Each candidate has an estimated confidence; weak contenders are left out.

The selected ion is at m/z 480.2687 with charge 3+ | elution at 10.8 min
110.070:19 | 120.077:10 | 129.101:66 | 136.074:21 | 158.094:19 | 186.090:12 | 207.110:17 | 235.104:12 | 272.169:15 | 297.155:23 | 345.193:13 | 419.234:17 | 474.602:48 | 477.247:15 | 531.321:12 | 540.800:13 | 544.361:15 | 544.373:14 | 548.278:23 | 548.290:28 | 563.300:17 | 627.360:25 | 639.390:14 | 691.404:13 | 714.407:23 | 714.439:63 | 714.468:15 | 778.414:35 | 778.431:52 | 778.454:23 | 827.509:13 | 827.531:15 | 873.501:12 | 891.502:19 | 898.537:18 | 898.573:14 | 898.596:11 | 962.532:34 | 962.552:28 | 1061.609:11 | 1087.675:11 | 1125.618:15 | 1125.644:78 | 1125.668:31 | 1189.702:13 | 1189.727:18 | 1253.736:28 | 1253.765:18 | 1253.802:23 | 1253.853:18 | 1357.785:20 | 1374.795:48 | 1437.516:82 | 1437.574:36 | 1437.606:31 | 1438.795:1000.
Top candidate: NAKYAISM[Oxidation]ARKIG - very high, 99%
Formula: C62H107N19O18S
Precursor mass error: +5.6 ppm
Explained intensity: 64%
Protein match: Plastin-2 (LCP1, P13796)
Residues: 582-594
Taxon: Homo sapiens
Observed mass: 1437.784 Da
Order not fixed by the main ion series: N1-A2, A9-G13
Matched peaks:
110.070:19 n/a | 120.077:10 n/a | 129.101:66 n/a | 136.074:21 Y immonium | 158.094:19 a2 | 186.090:12 b2 | 207.110:17 n/a | 235.104:12 n/a | 272.169:15 n/a | 297.155:23 b3-NH3 | 345.193:13 n/a | 419.234:17 n/a | 474.602:48 p-NH3 3+ | 477.247:15 b4 | 531.321:12 y10-CH4SO 2+ | 540.800:13 n/a | 544.361:15 y5 | 544.373:14 n/a | 548.278:23 b5 | 548.290:28 n/a | 563.300:17 y10 2+ | 627.360:25 y11 2+ | 639.390:14 n/a | 691.404:13 y6 | 714.407:23 n/a | 714.439:63 y7-CH4SO | 714.468:15 n/a | 778.414:35 n/a | 778.431:52 y7 | 778.454:23 n/a | 827.509:13 y8-CH4SO | 827.531:15 n/a | 873.501:12 y8-H2O | 891.502:19 y8 | 898.537:18 n/a | 898.573:14 n/a | 898.596:11 n/a | 962.532:34 n/a | 962.552:28 y9 | 1061.609:11 y10-CH4SO | 1087.675:11 n/a | 1125.618:15 y10 | 1125.644:78 n/a | 1125.668:31 n/a | 1189.702:13 y11-CH4SO | 1189.727:18 n/a | 1253.736:28 y11 | 1253.765:18 n/a | 1253.802:23 n/a | 1253.853:18 n/a | 1357.785:20 n/a | 1374.795:48 n/a | 1437.516:82 n/a | 1437.574:36 n/a | 1437.606:31 n/a | 1438.795:1000 p.

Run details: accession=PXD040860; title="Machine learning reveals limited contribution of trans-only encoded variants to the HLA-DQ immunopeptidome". The sample was sourced from Homo sapiens. Recorded for this sample: run type: fraction series; strain: IHW09075; material: HLA-homozygous B lymphoblastoid cells; medium: RPMI with 15% fetal bovine serum and sodium pyruvate; extract: HLA-DQ-bound peptides (SPVL3 antibody affinity eluate); fraction: RP-HPLC fraction 19. A protease was not used on the sample before the peptides were measured. What were the spectra measured on? TripleTOF 5600.